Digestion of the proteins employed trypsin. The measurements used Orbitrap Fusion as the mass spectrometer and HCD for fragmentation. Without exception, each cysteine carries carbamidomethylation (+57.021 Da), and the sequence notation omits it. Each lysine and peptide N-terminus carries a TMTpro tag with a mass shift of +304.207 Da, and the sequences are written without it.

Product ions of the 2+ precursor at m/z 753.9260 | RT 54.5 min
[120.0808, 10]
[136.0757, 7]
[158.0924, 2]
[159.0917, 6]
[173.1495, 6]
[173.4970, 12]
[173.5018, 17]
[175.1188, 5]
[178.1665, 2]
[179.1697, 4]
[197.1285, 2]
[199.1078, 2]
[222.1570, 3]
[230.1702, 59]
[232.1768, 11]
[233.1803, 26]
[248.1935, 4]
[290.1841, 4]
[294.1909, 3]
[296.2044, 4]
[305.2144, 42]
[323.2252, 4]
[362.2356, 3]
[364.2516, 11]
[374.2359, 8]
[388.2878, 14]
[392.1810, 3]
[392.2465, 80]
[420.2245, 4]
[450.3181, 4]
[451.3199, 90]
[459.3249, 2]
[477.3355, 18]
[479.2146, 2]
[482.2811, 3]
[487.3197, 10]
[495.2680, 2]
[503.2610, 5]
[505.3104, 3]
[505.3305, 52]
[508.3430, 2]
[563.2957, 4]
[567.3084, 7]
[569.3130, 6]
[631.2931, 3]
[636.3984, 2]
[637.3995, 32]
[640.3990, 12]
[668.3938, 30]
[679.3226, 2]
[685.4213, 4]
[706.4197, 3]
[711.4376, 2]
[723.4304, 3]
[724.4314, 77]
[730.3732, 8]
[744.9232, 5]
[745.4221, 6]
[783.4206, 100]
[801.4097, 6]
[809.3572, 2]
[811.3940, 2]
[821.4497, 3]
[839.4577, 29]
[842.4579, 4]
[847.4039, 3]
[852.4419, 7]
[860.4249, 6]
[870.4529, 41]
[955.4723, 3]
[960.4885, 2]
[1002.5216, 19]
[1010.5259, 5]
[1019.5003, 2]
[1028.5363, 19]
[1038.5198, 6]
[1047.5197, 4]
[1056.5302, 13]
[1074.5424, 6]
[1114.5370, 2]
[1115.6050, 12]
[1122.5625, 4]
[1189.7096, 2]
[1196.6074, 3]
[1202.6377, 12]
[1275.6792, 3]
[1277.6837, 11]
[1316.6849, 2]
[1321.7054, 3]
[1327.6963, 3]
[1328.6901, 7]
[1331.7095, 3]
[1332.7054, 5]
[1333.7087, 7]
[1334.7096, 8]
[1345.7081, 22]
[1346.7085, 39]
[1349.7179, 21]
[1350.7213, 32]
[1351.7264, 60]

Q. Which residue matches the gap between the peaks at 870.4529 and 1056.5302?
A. Taking the difference yields 186.0773, in agreement with tryptophan (W), residue mass 186.0793.

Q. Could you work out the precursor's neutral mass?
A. Neutral mass = 2 × (m/z − 1.00728) = 1505.837 Da.

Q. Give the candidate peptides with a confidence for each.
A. SLYDSWK
Confidence: 0.99

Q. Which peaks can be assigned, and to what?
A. y_1 = 451.3199, y_2 = 637.3995, y_3 = 724.4314, y_4 = 839.4577, y_5 = 1002.5216, y_6 = 1115.6050, b_1 = 392.2465, b_2 = 505.3305, b_3 = 668.3938, b_4 = 783.4206, b_5 = 870.4529, b_6 = 1056.5302, y_3-H2O = 706.4197, y_4-H2O = 821.4497, b_2-H2O = 487.3197, b_5-H2O = 852.4419, b_6-H2O = 1038.5198, a_1 = 364.2516, a_2 = 477.3355, a_3 = 640.3990, a_5 = 842.4579, a_6 = 1028.5363, p-H2O(2+) = 744.9232, LYD internal = 392.1810, LYDS internal = 479.2146, Y immonium = 136.0757, W immonium = 159.0917, cleaved tag = 305.2144, p-H2O(2+) 13C = 745.4221

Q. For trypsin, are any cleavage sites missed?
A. Missed cleavages: none.

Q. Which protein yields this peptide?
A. Glutamate carboxypeptidase 2 (Folh1, P70627), residues 494 to 500.